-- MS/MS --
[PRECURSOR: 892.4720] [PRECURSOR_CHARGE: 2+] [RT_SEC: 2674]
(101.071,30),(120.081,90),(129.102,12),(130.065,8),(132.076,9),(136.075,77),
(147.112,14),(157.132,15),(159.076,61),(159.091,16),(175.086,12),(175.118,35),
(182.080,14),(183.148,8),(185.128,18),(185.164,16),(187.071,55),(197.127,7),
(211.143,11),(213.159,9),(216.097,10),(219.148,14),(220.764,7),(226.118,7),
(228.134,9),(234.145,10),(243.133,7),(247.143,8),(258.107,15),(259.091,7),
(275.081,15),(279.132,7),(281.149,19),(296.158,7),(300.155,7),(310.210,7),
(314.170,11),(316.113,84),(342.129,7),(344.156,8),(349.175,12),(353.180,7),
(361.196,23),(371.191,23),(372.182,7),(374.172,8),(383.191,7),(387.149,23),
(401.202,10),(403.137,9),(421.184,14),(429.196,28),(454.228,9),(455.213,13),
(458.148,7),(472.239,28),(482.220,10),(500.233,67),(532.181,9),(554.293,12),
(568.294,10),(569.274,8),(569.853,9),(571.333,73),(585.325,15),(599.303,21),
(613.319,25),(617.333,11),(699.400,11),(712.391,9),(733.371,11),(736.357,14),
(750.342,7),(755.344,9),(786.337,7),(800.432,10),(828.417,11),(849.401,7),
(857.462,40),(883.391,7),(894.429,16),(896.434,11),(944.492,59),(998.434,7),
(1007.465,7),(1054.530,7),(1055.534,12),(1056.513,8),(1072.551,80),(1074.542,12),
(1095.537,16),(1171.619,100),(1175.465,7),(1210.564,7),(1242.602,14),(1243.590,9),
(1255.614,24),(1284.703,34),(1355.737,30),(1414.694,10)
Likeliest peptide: GEEIAIVQSGTQPIWR, confident
Mods: none; Formula: C79H126N22O25; Precursor mass error: +1.7 ppm; Explained intensity: 56%; Bond coverage: 12 of 15; Neutral mass: 1782.929 Da
Matched peaks:
175.118: y1
361.196: y2
571.333: y4
800.432: y6
857.462: y7
944.492: y8
1072.551: y9
1171.619: y10
1284.703: y11
1355.737: y12
187.071: b2
316.113: b3
429.196: b4
500.233: b5
613.319: b6
712.391: b7
1054.530: y9-H2O
482.220: b5-H2O
159.076: a2
401.202: a4
472.239: a5
585.325: a6
157.132: internal-IA-CO
183.148: internal-PI-CO
185.128: internal-IA
185.164: internal-IV-CO
211.143: internal-PI
213.159: internal-IV
216.097: internal-QS
226.118: internal-QP
228.134: internal-VQ
243.133: internal-EI
259.091: internal-EE
296.158: internal-EIA-H2O
314.170: internal-EIA
101.071: imm(Q)
159.091: imm(W)

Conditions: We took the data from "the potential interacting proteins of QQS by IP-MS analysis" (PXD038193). Sampled organism(s): Arabidopsis thaliana. Sample conditions: material: anthers; time: flower stage 12-15; genotype: QQS overexpression (35S:QQS-Flag); extract: anti-FLAG immunoprecipitation. The digestion used trypsin. Mass spectrometer: LTQ. Fragmentation method: HCD.